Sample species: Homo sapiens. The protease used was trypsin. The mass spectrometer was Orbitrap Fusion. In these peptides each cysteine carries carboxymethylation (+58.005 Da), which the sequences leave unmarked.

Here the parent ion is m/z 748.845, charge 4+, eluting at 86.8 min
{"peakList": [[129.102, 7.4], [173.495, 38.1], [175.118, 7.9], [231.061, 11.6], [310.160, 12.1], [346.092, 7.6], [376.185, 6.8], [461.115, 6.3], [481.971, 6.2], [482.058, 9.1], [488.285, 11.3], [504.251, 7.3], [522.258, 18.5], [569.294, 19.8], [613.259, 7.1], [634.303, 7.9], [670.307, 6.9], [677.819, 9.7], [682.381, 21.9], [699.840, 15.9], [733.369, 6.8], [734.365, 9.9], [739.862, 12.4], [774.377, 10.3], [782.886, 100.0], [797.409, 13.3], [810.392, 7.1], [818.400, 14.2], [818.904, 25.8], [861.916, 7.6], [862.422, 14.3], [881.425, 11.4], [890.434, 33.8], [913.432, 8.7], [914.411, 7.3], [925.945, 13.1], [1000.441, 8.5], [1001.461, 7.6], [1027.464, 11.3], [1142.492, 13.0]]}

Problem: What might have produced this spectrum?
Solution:
  KPEDVLDDDDAGSAPLK(+226.08)SSGQHQNDK: 90%

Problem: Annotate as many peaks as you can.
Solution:
m/z 129.10: y1-18
m/z 231.06: internal-DD
m/z 346.09: internal-DDD
m/z 376.19: y3
m/z 461.12: internal-DDDD
m/z 504.25: y4
m/z 522.26: y12^3
m/z 569.29: b5
m/z 677.82: y10^2
m/z 682.38: b6
m/z 734.37: y11^2
m/z 774.38: y12-17^2
m/z 782.89: y12^2
m/z 797.41: b7
m/z 818.40: y13^2
m/z 818.90: y13^2 M+1
m/z 861.92: y14^2
m/z 862.42: y14^2 M+1
m/z 881.43: y15-18^2
m/z 890.43: y15^2
m/z 913.43: y8
m/z 925.95: y16^2
m/z 1000.44: y9
m/z 1027.46: b9
m/z 1142.49: b10

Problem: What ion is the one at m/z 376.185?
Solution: The m/z 376.185 peak is y3, meaning the last 3 residues (NDK), charge 1+.

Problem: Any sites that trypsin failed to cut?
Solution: Missed cleavages: none.

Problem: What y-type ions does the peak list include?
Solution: y3, y4, y8, y9, y10, y11, y12, y13, y14, y15 and y16.

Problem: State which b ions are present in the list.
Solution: b5, b6, b7, b9 and b10.